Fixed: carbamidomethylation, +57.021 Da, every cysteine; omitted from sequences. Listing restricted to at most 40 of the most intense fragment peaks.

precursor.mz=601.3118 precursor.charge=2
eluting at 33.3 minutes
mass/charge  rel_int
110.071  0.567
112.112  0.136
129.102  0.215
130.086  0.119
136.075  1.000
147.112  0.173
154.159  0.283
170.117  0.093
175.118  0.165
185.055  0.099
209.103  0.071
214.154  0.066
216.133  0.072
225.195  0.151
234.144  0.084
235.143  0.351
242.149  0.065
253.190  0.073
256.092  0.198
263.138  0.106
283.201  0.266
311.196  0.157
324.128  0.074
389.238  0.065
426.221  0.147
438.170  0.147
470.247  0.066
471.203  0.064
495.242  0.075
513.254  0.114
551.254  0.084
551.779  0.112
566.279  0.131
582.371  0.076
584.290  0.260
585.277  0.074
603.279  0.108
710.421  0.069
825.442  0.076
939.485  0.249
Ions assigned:
  147.112 y1 +K
  389.238 y3 +LE
  710.421 y6 +AHI
  825.442 y7 +D
  939.485 y8 +N
  470.247 y8++
  551.779 y9++ +Y
  263.138 b2 +VY
  129.102 y1-H2O
  130.086 y1-NH3
  235.143 a2
  209.103 internal AH
  324.128 internal DAH
  438.170 internal NDAH
  110.071 immonium H
  136.075 immonium Y
Sequence: VYNDAHILEK
Match confidence: very high
Calculated monoisotopic mass: 1200.6139 Da | Precursor error: -4.0 ppm | Share of listed intensity explained: 53% | Bonds covered: 6 of 9 | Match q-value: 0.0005 | Protein: Protein polybromo-1 (PBRM1, Q86U86) | Protein positions: 607-616 | Observed mass: 1200.609 Da | Order taken from the database: A5-I7, L8-E9

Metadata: Sample origin: Homo sapiens. PBAF (expressed in Expi293F cells) mixed 1:1 with acetylated nucleosome plus ADP-BeF3, cross-linked with DSS, acetone precipitated, reduced, alkylated, trypsin digested, C18 desalted; EASY-nLC, Q Exactive DDA, pLink2 analysis. Sample conditions: strain: Expi293F; material: purified recombinant PBAF complex bound to acetylated nucleosome; treatment: DSS cross-linking with ADP-BeF3. Peptides were generated by digestion with trypsin. Acquisition details: instrument Q Exactive, fragmentation HCD.